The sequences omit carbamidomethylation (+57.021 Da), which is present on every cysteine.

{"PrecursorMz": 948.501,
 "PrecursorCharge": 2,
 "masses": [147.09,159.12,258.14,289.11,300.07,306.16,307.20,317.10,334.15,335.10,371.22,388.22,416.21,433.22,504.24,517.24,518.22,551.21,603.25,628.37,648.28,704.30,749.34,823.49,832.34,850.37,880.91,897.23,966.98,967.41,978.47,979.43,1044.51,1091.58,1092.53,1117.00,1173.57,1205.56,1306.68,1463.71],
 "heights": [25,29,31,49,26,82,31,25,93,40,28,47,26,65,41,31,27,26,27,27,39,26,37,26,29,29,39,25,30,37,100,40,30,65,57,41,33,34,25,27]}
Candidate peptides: {"WFVASTIIGATTMEQLK": 0.99}
Elemental formula: C87H138N20O25S; Share of listed intensity explained: 59%; Species: Trichodesmium erythraeum
Fragment assignments: y1 = 147.09; a2 = 306.16; b2-NH3 = 317.10; b2 = 334.15; y3-NH3 = 371.22; y3 = 388.22; b3-NH3 = 416.21; b3 = 433.22; b4 = 504.24; y4 = 517.24; y11++ = 603.25; y5 = 648.28; y6 = 749.34; y7-H2O = 832.34; y7 = 850.37; y9 = 978.47; y9 M+1 = 979.43; y10 = 1091.58; y10 M+1 = 1092.53; y14 = 1463.71

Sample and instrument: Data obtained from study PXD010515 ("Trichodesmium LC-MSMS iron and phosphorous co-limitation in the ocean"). Species: Trichodesmium erythraeum IMS101. The sample: strain: IMS101. Proteolysis was carried out with trypsin. Instrument used: Orbitrap Fusion. Fragments were measured at unit resolution, so match them within 0.5 m/z.